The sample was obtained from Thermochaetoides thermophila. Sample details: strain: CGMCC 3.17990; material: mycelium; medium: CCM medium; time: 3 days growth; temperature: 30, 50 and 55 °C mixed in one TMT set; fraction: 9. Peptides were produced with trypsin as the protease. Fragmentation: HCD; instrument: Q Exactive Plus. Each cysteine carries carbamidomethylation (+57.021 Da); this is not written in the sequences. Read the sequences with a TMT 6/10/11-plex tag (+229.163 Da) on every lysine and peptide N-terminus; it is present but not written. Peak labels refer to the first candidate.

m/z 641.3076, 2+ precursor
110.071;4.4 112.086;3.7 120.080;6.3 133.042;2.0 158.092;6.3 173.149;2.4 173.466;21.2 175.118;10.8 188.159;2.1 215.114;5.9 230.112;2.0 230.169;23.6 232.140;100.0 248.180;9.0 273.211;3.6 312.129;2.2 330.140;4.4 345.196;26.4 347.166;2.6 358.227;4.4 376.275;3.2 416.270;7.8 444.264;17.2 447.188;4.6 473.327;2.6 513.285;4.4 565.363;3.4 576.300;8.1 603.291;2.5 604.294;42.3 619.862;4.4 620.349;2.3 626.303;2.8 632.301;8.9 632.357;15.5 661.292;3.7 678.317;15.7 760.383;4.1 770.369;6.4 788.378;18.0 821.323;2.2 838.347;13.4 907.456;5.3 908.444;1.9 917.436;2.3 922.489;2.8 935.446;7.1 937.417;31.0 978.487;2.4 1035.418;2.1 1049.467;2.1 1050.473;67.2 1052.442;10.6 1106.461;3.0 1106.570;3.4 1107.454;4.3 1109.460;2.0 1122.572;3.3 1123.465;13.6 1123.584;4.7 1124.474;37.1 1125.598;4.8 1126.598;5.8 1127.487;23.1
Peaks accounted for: R-NH3 immonium = 112.09, F immonium = 120.08, C(cam) immonium = 133.04, y1-NH3+ = 158.09, y1+ = 175.12, y2-NH3+ = 215.11, tag ion = 230.17, y2+ = 232.14, y3-NH3+ = 330.14, b1+ = 345.20, y3+ = 347.17, a2+ = 416.27, b2+ = 444.26, int. PSFD = 447.19, a3+ = 576.30, b3+ = 604.29, precursor-H2O++ = 632.30, y6-NH3+ = 661.29, y6+ = 678.32, a5+ = 760.38, b5-H2O+ = 770.37, b5+ = 788.38, y7-NH3+ = 821.32, y7+ = 838.35, a6+ = 907.46, b6-H2O+ = 917.44, b6+ = 935.45, y8+ = 937.42, b7+ = 1050.47
Ranked matches: {"DVCPSFDGR": "99%"}
Modified residues: only the fixed ones
Calculated monoisotopic mass: 1280.6022 Da
Intensity explained: 68%
Protein: Nuclear distribution protein PAC1 (PAC1, G0S3A8)
Species: Chaetomium thermophilum
Observed mass: 1280.601 Da